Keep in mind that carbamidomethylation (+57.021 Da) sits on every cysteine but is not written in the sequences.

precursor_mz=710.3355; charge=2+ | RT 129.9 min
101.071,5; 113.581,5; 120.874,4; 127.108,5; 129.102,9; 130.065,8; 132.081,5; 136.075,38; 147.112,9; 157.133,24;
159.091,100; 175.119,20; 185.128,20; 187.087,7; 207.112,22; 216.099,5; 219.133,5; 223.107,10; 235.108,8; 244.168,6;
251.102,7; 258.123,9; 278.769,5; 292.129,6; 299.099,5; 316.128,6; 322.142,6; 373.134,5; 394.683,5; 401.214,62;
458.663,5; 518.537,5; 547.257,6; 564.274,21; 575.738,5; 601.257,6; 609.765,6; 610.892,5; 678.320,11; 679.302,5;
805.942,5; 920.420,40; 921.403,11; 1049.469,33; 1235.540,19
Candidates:
1. IAWENQNYPER	secure
Formula: C63H90N18O20
Share of listed intensity explained: 68%
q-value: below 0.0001
Measured neutral mass: 1418.656 Da
Peak assignments: {"W immonium": 159.091, "y(3)": 401.214, "y(7)": 920.420, "Y immonium": 136.075, "y(8)": 1049.469, "a(2)": 157.133, "y(4)": 564.274, "b(2)": 185.128, "y(1)": 175.119, "y(9)": 1235.540, "y(5)": 678.320, "internal AW": 258.123, "internal WE": 316.128, "y(9)-NH3++": 609.765, "y(6)-H2O++": 394.683, "Q immonium": 101.071}

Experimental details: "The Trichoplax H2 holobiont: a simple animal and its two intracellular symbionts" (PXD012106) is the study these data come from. This one is from Trichoplax sp. H2. Experimental condition: material: whole animals. The digesting enzyme was trypsin. Instrument and fragmentation method: Q Exactive, HCD.